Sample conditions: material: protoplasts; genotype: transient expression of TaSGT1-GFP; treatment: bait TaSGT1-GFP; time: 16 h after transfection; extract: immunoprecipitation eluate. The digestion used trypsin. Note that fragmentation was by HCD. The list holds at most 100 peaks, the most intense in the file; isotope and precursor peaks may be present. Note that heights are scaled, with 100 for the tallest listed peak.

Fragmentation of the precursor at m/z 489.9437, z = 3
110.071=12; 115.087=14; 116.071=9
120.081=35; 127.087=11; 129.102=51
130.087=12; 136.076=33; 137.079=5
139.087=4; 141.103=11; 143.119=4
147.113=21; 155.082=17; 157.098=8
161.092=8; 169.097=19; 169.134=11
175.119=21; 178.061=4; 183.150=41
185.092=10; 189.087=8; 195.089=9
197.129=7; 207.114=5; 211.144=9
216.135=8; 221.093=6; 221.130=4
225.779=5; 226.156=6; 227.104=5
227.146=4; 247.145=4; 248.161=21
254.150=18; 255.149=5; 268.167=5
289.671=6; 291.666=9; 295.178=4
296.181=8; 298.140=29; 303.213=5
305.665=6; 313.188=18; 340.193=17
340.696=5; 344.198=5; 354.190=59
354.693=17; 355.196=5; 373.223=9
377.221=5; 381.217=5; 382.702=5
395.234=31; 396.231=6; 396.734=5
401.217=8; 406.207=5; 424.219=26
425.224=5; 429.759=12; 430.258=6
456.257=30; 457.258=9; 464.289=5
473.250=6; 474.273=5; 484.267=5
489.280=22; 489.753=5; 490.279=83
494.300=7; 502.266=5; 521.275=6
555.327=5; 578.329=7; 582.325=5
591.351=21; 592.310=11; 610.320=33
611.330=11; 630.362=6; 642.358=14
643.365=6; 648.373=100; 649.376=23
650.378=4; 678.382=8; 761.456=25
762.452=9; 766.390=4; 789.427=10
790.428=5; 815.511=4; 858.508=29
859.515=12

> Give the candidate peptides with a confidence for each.
PSKPAEPIGPVFTK
Chance of being right: 99%

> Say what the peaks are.
116.071 y2-NH3(2+), 120.081 imm. F, 127.087 GP-CO internal, 129.102 y1-H2O, 130.087 y1-NH3, 141.103 PA-CO internal, 147.113 y1, 155.082 GP internal, 157.098 b3(2+), 169.097 PA internal, 169.134 PV-CO internal, 183.150 PI-CO internal, 185.092 b2, 197.129 PV internal, 211.144 PI internal, 216.135 SK internal, 226.156 KP internal, 227.104 EP internal, 247.145 VF internal, 248.161 y2, 254.150 GPV internal, 268.167 PIG internal, 295.178 b3-H2O, 296.181 y5(2+), 298.140 PAE internal, 305.665 b6(2+), 313.188 b3, 344.198 PVF internal, 354.190 b7(2+), 354.693 b7(2+) isotope, 355.196 b7(2+) 2nd isotope, 377.221 y3-H2O, 395.234 y3, 401.217 GPVF internal, 429.759 y8(2+), 430.258 y8(2+) isotope, 464.289 PIGPV internal, 484.267 precursor-NH3(3+), 494.300 y4, 578.329 y11(2+), 582.325 a6, 591.351 y5, 592.310 b6-H2O, 610.320 b6, 630.362 y6-H2O, 648.373 y6, 649.376 y6 isotope, 650.378 y6 2nd isotope, 761.456 y7, 858.508 y8, 859.515 y8 isotope

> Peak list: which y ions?
y1, y2, y3, y4, y5, y6, y7, y8 and y11.

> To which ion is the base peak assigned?
At m/z 648.373: y6, corresponding to the last 6 residues (GPVFTK), charge 1+.

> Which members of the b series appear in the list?
b2, b3, b6 and b7.